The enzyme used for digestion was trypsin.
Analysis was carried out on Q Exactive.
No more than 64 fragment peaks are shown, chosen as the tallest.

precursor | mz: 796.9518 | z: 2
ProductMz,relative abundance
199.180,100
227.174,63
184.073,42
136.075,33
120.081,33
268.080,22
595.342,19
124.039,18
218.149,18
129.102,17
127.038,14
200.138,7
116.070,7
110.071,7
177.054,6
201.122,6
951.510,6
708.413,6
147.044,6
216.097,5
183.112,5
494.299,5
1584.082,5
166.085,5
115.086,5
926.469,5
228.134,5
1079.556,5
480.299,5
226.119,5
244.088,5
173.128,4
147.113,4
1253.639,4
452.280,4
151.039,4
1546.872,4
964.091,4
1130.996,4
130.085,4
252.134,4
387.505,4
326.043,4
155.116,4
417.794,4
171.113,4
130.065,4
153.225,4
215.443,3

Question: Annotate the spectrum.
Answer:
129.102 y1-18
130.085 y1-17
136.075 imm. Y
147.113 y1
199.180 a2
200.138 y2-18
201.122 y2-17
216.097 int SGA
218.149 y2
227.174 b2
494.299 y4
595.342 y5
951.510 y9
1079.556 y11
1253.639 y13

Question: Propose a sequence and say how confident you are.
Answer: LILSSGAN[Deamidated]GALTYLAK, probable